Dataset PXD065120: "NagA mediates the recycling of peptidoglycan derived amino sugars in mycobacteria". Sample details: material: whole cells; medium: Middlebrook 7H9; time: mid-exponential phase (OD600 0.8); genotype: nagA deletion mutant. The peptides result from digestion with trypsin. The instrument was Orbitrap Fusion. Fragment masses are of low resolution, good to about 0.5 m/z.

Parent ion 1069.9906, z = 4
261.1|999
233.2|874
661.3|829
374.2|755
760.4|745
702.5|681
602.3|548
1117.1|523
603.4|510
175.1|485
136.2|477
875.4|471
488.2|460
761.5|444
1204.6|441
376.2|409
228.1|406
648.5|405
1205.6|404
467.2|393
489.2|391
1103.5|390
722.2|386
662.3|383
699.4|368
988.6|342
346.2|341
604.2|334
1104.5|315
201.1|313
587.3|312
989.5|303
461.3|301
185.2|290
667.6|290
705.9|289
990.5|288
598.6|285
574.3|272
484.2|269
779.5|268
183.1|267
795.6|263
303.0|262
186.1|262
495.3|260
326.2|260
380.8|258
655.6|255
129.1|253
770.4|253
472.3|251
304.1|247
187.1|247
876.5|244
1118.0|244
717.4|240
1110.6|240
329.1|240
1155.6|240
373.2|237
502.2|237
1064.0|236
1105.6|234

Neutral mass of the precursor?
Using (m/z − 1.00728) × 4, the mass is 4275.933 Da.

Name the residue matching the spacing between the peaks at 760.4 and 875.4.
The step is 115.0; aspartate (D) has residue mass 115.0 and matches it.

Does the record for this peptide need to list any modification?
Negative.

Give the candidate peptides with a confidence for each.
LDPYLNVDPGTMNPFQHGEVFVTEDGAETDLDVGHYER
P(correct): 99%

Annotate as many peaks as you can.
y(1) = 175.1, y(2) = 304.1, y(3) = 467.2, y(5) = 661.3, y(6) = 760.4, y(6)++ = 380.8, y(7) = 875.4, y(8) = 988.6, y(9) = 1103.5, y(10) = 1204.6, b(3) = 326.2, b(5) = 602.3, b(19)++ = 1064.0, a(2) = 201.1, Imm-Y = 136.2, y(5) iso1 = 662.3, y(6) iso1 = 761.5, y(7) iso1 = 876.5, y(9) iso1 = 1104.5, y(10) iso1 = 1205.6

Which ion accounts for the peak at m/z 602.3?
m/z: 602.3 | Ion: b(5) | Description: the first 5 residues (LDPYL), charge 1+

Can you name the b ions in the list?
b3, b5 and b19.